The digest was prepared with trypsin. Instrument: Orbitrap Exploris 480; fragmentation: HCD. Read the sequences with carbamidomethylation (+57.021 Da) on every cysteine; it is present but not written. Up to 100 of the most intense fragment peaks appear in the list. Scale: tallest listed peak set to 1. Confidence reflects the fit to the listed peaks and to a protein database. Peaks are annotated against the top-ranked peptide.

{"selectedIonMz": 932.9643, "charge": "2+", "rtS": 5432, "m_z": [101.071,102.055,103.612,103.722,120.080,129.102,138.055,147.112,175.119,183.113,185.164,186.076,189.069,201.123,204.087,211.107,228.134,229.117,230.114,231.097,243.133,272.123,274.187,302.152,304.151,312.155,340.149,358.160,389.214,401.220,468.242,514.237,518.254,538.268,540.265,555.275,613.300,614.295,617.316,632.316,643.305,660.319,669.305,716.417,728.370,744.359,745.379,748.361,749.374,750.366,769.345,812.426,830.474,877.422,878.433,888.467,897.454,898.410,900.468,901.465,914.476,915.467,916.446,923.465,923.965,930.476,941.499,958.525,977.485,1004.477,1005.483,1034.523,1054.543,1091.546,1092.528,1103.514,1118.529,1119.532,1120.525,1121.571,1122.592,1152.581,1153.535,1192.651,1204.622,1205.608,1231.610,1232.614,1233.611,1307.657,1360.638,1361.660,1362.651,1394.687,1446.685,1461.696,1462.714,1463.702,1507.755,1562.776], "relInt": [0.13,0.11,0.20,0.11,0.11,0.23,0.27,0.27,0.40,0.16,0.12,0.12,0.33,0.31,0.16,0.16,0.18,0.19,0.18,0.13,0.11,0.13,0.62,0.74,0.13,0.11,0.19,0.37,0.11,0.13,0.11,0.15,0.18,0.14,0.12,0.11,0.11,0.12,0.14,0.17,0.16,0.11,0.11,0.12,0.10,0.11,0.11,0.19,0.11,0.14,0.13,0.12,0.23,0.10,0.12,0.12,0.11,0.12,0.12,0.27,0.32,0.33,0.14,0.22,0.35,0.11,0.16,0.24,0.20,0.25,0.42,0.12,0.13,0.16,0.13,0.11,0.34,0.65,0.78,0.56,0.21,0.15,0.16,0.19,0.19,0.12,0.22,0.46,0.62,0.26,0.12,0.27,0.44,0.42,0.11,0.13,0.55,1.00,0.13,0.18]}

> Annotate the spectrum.
1394.687 is y13, 358.160 is b3, 923.965 is parent-H2O^2, 201.123 is a2, 147.112 is y1, 1307.657 is y12, 958.525 is y9, 129.102 is y1-H2O, 830.474 is y8, 229.117 is b2, 340.149 is b3-H2O, 1192.651 is y11, 941.499 is y9-NH3, 211.107 is b2-H2O, 101.071 is imm. Q, 1507.755 is y14, 540.265 is b5-H2O, 716.417 is y7, 102.055 is a1, 745.379 is y14-H2O^2

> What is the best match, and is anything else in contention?
* EVELSDAYQNTGAQLVK (99%)
Probable second peptide in the scan: GMLVTELNAGQMVEDVR [z=2] - 175.119 is y1, 189.069 is b2, 274.187 is y2, 302.152 is b3, 389.214 is y3, 401.220 is b4, 518.254 is y4, 748.361 is y6, 1004.477 is y9, 1118.529 is y10, 1231.610 is y11, 1461.696 is y13